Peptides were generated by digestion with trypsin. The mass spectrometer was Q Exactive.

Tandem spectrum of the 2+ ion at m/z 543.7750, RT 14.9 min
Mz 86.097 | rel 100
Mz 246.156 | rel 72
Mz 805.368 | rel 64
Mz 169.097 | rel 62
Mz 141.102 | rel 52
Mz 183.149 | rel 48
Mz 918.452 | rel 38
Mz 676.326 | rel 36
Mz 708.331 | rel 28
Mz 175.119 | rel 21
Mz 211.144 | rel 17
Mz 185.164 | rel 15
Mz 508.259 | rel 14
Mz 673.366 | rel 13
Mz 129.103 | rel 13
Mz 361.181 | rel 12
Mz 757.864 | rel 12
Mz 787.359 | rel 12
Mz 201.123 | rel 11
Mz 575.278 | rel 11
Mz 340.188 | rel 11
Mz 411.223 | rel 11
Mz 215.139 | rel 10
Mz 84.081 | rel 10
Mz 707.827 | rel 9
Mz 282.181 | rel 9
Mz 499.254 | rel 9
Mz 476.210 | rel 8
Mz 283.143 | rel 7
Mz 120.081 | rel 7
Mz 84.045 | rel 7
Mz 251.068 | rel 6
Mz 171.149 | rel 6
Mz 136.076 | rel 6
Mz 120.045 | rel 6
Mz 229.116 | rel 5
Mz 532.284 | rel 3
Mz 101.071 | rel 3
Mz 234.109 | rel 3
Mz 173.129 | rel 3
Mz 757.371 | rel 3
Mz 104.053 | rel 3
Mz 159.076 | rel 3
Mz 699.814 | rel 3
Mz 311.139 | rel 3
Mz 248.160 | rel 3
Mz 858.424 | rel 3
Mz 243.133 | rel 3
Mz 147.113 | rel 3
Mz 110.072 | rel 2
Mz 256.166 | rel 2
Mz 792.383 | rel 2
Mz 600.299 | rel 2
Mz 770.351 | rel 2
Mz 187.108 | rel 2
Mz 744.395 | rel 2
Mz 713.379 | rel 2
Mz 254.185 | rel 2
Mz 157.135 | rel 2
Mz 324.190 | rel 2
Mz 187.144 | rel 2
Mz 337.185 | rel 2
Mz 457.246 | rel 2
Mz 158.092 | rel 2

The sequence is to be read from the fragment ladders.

The precursor ion at m/z 543.7750 carries charge 2+, so its neutral mass is 1085.535 Da.

The y series is read from the C-terminus and starts from water plus a proton (19.018):
y1 175.119: +156.101 = R
y2 246.156: +71.037 = A
y3 361.181: +115.025 = D
y4 476.210: +115.029 = D
y5 575.278: +99.068 = V
y6 676.326: +101.048 = T
y7 805.368: +129.042 = E
y8 918.452: +113.084 = L/I
Subtract the last y ion from the whole peptide (MH+): 168.09 = possibly A + P

b series read N-terminus first; origin at a proton (1.007):
b2 169.097: +168.090 = possibly A + P
b3 282.181: +113.084 = L/I
b4 411.223: +129.042 = E

From these steps alone: {168.090}LETVDDAR. Any L could be I.

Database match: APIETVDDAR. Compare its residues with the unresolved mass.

168.090 Da is AP, whose residues add up to 168.090.
Its calculated mass is 1085.535 Da, and the precursor gives 1085.535.

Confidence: 99%
Interpreted peaks: 86.097 -> imm. L/I | 246.156 -> y2+ | 805.368 -> y7+ | 169.097 -> b2+ | 141.102 -> a2+ | 183.149 -> internal PI-CO | 918.452 -> y8+ | 676.326 -> y6+ | 175.119 -> y1+ | 211.144 -> internal PI | 508.259 -> y9++ | 361.181 -> y3+ | 787.359 -> y7-H2O+ | 201.123 -> internal TV | 575.278 -> y5+ | 340.188 -> internal PIE | 411.223 -> b4+ | 215.139 -> internal IE-CO | 282.181 -> b3+ | 499.254 -> y9-H2O++ | 476.210 -> y4+ | 84.045 -> imm. E-H2O | 173.129 -> internal TV-CO | 243.133 -> internal IE | 254.185 -> a3+ | 158.092 -> y1-NH3+